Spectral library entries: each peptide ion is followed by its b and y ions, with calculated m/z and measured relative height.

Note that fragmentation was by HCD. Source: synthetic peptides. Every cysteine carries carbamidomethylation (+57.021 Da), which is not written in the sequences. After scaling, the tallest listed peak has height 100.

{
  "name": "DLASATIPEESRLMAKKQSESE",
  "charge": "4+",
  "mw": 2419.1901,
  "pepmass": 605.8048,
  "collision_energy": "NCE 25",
  "data": [[148.0604, 32, "y1"], [229.1183, 75, "b2"], [235.0925, 3, "y2"], [300.1554, 21, "b3"], [387.1874, 5, "b4"], [559.2722, 4, "b6"], [583.6210, 48, "y15+++"], [621.3157, 13, "y16+++"], [654.9982, 17, "y17+++"], [678.6772, 27, "y18+++"], [707.6879, 67, "y19+++"], [731.3669, 95, "y20+++"], [758.3862, 5, "b21+++"], [769.4091, 3, "b8"], [874.9278, 100, "y15++"], [931.4698, 9, "y16++"], [981.9937, 7, "y17++"], [1017.5122, 4, "y18++"]]
}

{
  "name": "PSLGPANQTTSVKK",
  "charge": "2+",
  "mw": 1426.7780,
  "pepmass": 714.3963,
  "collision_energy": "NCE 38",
  "data": [[147.1128, 20, "y1"], [185.0921, 100, "b2"], [275.2078, 36, "y2"], [298.1761, 15, "b3"], [355.1976, 21, "b4"], [374.2762, 7, "y3"], [461.3082, 15, "y4"], [488.7747, 3, "y9++"], [523.2875, 8, "b6"], [537.3011, 28, "y10++"], [562.3559, 22, "y5"], [565.8118, 22, "y11++"], [622.3539, 8, "y12++"], [637.3304, 5, "b7"], [663.4036, 27, "y6"], [765.3890, 3, "b8"], [791.4622, 16, "y7"], [905.5051, 33, "y8"], [976.5422, 17, "y9"], [1073.5950, 53, "y10"], [1130.6165, 64, "y11"], [1243.7004, 15, "y12"], [1330.7325, 15, "y13"]]
}

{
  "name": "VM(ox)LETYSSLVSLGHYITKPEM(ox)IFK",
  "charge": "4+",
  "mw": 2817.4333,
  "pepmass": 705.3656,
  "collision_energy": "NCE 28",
  "data": [[147.1128, 17, "y1"], [247.1111, 54, "b2"], [360.1952, 19, "b3"], [489.2378, 12, "b4"], [590.2854, 15, "b5"], [660.3605, 15, "y17+++"], [689.3712, 26, "y18+++"], [740.3868, 55, "y12++"], [777.4082, 23, "y20+++"], [780.3961, 30, "y6"], [820.4224, 27, "y21+++"], [840.4449, 100, "y14++"], [842.4271, 18, "b22+++"], [858.1171, 18, "y22+++"], [889.9791, 67, "y15++"], [908.4910, 17, "y7"], [946.5211, 20, "y16++"], [990.0372, 25, "y17++"], [1009.5387, 29, "y8"], [1033.5532, 31, "y18++"], [1165.6086, 20, "y20++"]]
}

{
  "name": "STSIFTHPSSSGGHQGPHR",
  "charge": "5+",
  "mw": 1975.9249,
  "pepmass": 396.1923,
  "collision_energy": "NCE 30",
  "data": [[175.1190, 46, "y1"], [189.0870, 22, "b2"], [297.6590, 6, "y5++"], [312.1779, 6, "y2"], [366.1884, 18, "y6++"], [401.8586, 18, "y12+++"], [409.2306, 17, "y3"], [423.2099, 16, "y8++"], [447.5450, 24, "y13+++"], [466.2521, 70, "y4"], [466.7259, 24, "y9++"], [510.2419, 31, "y10++"], [530.2503, 18, "y15+++"], [553.7579, 36, "y11++"], [594.3107, 36, "y5"], [602.2843, 100, "y12++"], [845.4125, 11, "y8"], [932.4445, 11, "y9"], [1019.4766, 13, "y10"]]
}

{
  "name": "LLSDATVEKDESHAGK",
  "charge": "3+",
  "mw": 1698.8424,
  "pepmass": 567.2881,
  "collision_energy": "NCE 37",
  "data": [[147.1128, 50, "y1"], [204.1343, 53, "y2"], [227.1754, 55, "b2"], [275.1714, 70, "y3"], [412.2303, 23, "y4"], [499.2623, 23, "y5"], [550.2725, 19, "y10++"], [600.7964, 28, "y11++"], [601.3010, 22, "b11++"], [628.3049, 33, "y6"], [636.3149, 32, "y12++"], [693.8284, 9, "y13++"], [737.3444, 100, "y14++"], [743.3318, 60, "y7"], [793.8865, 22, "y15++"], [871.4268, 70, "y8"], [1000.4694, 99, "y9"], [1099.5378, 52, "y10"], [1201.5947, 15, "b11"]]
}

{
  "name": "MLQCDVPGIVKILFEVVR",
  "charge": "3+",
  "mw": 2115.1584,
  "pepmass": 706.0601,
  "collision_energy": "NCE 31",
  "data": [[175.1190, 23, "y1"], [245.1318, 22, "b2"], [373.1904, 10, "b3"], [502.3186, 12, "y8++"], [649.3668, 23, "y5"], [685.4319, 100, "y12++"], [734.9661, 11, "y13++"], [762.4509, 37, "y6"], [792.4796, 9, "y14++"], [872.4949, 56, "y15++"], [875.5349, 32, "y7"], [936.5242, 13, "y16++"], [1003.6299, 23, "y8"], [1102.6982, 25, "y9"], [1369.8566, 30, "y12"]]
}